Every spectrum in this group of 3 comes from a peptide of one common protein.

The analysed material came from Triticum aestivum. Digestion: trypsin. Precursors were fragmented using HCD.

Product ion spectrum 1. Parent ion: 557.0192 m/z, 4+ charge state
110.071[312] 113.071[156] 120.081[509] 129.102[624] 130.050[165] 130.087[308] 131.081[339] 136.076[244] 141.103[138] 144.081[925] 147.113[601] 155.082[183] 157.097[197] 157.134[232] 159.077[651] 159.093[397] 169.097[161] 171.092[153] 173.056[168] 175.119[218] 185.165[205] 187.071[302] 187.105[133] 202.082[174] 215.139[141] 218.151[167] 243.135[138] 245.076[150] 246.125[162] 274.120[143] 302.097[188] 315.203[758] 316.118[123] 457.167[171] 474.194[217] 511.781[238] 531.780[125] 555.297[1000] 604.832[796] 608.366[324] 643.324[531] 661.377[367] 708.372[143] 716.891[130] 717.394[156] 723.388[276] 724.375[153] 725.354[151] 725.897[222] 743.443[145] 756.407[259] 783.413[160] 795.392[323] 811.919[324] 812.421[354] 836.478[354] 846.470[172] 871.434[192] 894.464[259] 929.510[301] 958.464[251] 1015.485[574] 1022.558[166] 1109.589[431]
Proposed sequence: ASSNNEGDELVSWLDRHPAK
Estimated confidence: 99%
Runners-up: none
Matched peaks: 147.11 [y1]; 218.15 [y2]; 315.20 [y3]; 608.37 [y5]; 723.39 [y6]; 836.48 [y7]; 1022.56 [y8]; 511.78 [y8++]; 1109.59 [y9]; 555.30 [y9++]; 604.83 [y10++]; 661.38 [y11++]; 725.90 [y12++]; 783.41 [y13++]; 811.92 [y14++]; 159.08 [b2]; 474.19 [b5]; 129.10 [y1-H2O]; 130.09 [y1-NH3]; 716.89 [y12-H2O++]; 457.17 [b5-NH3]; 131.08 [a2]; 141.10 [int(PA-CO)]; 169.10 [int(PA)]; 173.06 [int(GD)]; 187.07 [int(EG)]; 202.08 [int(SN)]; 215.14 [int(EL-CO)]; 243.14 [int(EL)]; 245.08 [int(DE)]; 246.13 [int(SW-CO)]; 274.12 [int(SW)]; 302.10 [int(EGD)]; 110.07 [imm H]; 159.09 [imm W]; 717.39 [y12-H2O++ 13C]; 812.42 [y14++ 13C]
Probably co-isolated: VGSDLSAFYR (2+), giving 157.10 [b2]; 175.12 [y1]; 643.32 [y5]; 756.41 [y6]; 871.43 [y7]; 958.46 [y8]; 1015.49 [y9]

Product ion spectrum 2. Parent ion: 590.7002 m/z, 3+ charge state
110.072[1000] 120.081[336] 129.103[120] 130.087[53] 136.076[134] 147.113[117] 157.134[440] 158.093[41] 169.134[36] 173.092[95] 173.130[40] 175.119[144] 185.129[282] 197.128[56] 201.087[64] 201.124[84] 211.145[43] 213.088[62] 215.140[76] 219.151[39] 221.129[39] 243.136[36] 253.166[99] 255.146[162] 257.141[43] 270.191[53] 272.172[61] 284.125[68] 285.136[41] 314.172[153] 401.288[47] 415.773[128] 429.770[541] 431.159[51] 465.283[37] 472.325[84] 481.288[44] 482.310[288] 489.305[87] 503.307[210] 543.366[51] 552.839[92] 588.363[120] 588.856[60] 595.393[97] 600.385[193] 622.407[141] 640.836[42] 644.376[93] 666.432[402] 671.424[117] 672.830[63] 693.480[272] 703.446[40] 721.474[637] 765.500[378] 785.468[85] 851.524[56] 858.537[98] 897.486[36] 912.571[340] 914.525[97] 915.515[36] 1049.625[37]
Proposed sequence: LRPVVGVHFVALPLPR
Estimated confidence: 99%
Runners-up: none
Matched peaks: 175.12 [y1]; 272.17 [y2]; 482.31 [y4]; 595.39 [y5]; 666.43 [y6]; 765.50 [y7]; 912.57 [y8]; 1049.63 [y9]; 270.19 [b2]; 622.41 [b6]; 721.47 [b7]; 858.54 [b8]; 429.77 [b8++]; 503.31 [b9++]; 552.84 [b10++]; 588.36 [b11++]; 158.09 [y1-NH3]; 255.15 [y2-NH3]; 465.28 [y4-NH3]; 644.38 [y12-NH3++]; 253.17 [b2-NH3]; 693.48 [a7]; 157.13 [int(AL-CO)]; 169.13 [int(PV-CO)]; 185.13 [int(AL)]; 197.13 [int(PV)]; 211.15 [int(LP)]; 257.14 [int(HF-CO)]; 285.14 [int(HF)]; 110.07 [imm H]; 120.08 [imm F]

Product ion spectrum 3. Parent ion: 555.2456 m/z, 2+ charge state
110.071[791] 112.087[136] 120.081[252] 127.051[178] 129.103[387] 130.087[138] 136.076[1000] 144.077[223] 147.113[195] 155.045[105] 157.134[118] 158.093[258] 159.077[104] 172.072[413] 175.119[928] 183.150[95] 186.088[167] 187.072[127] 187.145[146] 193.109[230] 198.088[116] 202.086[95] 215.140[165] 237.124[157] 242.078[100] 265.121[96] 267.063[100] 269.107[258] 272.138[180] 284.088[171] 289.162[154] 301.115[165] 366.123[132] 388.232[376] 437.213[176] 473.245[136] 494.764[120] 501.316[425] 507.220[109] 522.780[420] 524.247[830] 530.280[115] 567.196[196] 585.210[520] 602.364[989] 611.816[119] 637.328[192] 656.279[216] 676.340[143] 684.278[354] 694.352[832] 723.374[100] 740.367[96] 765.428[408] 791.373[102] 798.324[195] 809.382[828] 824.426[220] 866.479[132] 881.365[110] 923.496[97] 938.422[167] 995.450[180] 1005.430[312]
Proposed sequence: NGEDGLSFDR
Estimated confidence: 99%
Runners-up: none
Matched peaks: 175.12 [y1]; 437.21 [y3]; 524.25 [y4]; 637.33 [y5]; 694.35 [y6]; 809.38 [y7]; 938.42 [y8]; 995.45 [y9]; 172.07 [b2]; 301.12 [b3]; 158.09 [y1-NH3]; 272.14 [y2-H2O]; 507.22 [y4-NH3]; 676.34 [y6-H2O]; 791.37 [y7-H2O]; 155.05 [b2-NH3]; 284.09 [b3-NH3]; 144.08 [a2]; 112.09 [imm R-NH3]; 120.08 [imm F]

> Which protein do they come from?
Glycosyltransferase (CFC21_067009, A0A9R1KN70).

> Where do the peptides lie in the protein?
LRPVVGVHFVALPLPR (56-71), ASSNNEGDELVSWLDRHPAK (222-241), NGEDGLSFDR (366-375).

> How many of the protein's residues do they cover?
Covered residues: 46/429 (11%).